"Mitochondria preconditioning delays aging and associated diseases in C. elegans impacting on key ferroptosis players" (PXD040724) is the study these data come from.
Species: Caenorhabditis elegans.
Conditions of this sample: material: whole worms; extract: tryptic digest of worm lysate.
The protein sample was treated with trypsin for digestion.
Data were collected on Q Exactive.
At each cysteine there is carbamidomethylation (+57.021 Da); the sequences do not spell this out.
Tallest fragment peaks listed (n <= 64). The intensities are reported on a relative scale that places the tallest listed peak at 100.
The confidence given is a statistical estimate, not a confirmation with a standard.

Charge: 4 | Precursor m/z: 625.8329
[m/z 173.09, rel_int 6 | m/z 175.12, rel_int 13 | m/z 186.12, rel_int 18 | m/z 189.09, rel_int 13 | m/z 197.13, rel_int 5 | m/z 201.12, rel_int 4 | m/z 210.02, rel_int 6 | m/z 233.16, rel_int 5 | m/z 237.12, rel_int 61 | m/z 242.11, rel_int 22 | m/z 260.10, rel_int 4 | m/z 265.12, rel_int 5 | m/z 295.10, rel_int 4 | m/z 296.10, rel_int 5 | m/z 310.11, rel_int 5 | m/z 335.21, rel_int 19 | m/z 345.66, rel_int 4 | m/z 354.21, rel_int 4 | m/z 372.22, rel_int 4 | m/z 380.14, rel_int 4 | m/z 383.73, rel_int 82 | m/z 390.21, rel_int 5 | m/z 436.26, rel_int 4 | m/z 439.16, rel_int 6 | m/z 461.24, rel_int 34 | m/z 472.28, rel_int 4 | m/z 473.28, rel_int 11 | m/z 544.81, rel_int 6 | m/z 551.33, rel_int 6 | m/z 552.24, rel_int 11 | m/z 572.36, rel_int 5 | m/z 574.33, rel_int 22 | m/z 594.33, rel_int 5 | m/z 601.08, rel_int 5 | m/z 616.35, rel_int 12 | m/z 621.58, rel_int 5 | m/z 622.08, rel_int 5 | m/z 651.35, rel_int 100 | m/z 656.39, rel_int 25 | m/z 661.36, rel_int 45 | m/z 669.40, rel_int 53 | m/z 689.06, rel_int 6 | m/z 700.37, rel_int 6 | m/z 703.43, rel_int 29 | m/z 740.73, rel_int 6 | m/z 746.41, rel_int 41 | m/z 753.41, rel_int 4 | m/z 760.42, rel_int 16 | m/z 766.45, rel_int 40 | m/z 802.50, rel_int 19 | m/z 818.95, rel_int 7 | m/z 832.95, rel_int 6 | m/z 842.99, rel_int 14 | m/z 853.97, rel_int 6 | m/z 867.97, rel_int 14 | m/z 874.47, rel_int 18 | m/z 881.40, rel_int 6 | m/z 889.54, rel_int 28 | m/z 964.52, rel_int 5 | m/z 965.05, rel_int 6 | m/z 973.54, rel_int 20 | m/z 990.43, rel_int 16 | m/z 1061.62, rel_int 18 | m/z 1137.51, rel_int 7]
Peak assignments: 175.12 is y1 | 237.12 is a2 | 265.12 is b2 | 310.11 is int. DGH | 380.14 is b3 | 390.21 is y3 | 439.16 is int. DGHE | 461.24 is y4 | 551.33 is y10²⁺ | 574.33 is y5 | 621.58 is parent-NH3⁴⁺ | 656.39 is y12²⁺ | 661.36 is y6 | 842.99 is y16²⁺ | 874.47 is y8 | 973.54 is y9
Leading candidate: TYDGHEISTGKPLKVNVSIANTR
Confidence in the match: almost certain
Mods: none | Elemental formula: C108H178N32O36 | Monoisotopic mass: 2499.3082 Da | Precursor mass error: -2.3 ppm | Bond coverage: 12 of 22 | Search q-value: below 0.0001 | From protein: RRM domain-containing protein (hrpr-1, Q9NLD1) | Neutral mass: 2499.302 Da | Order taken from the database: T1-Y2, G4-I7, S8-K11, P12-L13, N16-V17, N21-T22